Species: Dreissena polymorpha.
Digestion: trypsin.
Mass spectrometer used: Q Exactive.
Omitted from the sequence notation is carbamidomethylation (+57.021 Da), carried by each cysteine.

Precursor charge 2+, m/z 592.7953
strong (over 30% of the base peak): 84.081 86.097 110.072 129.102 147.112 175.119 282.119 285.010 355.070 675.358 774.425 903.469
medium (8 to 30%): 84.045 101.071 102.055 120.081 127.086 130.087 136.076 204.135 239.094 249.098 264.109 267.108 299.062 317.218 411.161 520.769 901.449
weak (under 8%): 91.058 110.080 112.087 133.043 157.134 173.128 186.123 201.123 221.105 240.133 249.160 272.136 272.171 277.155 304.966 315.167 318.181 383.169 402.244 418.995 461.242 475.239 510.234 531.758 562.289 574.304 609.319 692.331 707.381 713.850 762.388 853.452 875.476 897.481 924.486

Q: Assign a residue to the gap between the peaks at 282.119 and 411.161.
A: The two peaks differ by 129.042; this matches glutamate (E), residue mass 129.043.

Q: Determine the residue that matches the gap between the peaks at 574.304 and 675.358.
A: Gap 101.054: threonine (T), residue mass 101.048.

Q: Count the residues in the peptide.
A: 10 residues long.

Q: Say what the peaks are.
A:
  84.045 imm(E-H2O)
  102.055 imm(E)
  110.072 imm(H)
  112.087 imm(R-NH3)
  175.119 y1+
  264.109 b3-H2O+
  272.136 y2-NH3+
  282.119 b3+
  383.169 a4+
  411.161 b4+
  475.239 y3+
  510.234 b5+
  520.769 y8++
  574.304 y4+
  675.358 y5+
  692.331 b7-H2O+
  774.425 y6+
  903.469 y7+

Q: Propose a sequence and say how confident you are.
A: SGHEVTVWNR - very strong, 99%